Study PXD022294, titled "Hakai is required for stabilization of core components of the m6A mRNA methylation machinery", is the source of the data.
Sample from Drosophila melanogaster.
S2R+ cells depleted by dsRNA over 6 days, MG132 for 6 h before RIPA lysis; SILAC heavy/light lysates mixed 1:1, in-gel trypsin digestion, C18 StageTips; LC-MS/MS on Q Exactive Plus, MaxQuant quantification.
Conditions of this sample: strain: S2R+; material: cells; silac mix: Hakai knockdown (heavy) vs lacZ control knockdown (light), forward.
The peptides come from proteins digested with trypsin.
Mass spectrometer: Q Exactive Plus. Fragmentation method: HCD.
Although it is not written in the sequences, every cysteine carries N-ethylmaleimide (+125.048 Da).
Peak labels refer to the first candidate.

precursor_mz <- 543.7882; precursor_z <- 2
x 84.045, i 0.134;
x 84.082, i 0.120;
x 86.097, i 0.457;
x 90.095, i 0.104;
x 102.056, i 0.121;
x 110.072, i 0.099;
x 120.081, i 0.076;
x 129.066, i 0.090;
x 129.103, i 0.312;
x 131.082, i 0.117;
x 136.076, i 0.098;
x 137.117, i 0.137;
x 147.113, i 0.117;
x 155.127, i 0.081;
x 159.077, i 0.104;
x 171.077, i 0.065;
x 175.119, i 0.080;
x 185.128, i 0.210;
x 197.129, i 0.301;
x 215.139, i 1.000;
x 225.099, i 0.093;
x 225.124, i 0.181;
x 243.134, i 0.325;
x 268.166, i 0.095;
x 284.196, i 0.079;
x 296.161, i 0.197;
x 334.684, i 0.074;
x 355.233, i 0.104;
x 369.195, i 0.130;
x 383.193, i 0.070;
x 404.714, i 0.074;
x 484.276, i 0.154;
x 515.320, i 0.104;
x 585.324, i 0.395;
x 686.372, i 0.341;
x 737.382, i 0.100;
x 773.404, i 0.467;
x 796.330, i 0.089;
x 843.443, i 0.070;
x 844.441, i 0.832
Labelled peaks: 185.128 (y1); 284.196 (y2); 355.233 (y3); 484.276 (y4); 585.324 (y5); 686.372 (y6); 773.404 (y7); 844.441 (y8); 243.134 (b2); 334.684 (y6-H2O 2+); 225.124 (b2-H2O); 296.161 (b3-H2O); 383.193 (b4-H2O); 102.056 (a1); 215.139 (a2); 131.082 (AS-CO internal); 159.077 (AS internal); 84.045 (imm. E-H2O); 86.097 (imm. L/I)
Peptide: EIASTTEAVR(+10.01)
Estimated confidence: 99%
PTMs: a heavy SILAC label on R10 | Chemical formula: C38[13C]6H77N9[15N]4O18 | Theoretical neutral mass: 1085.5592 Da | Mass error: +2.4 ppm | Protein: Karst, isoform E (kst, A8JNJ6) | Residues: 558-567 | Species: Drosophila melanogaster | Residues the ladder does not order: E1-I2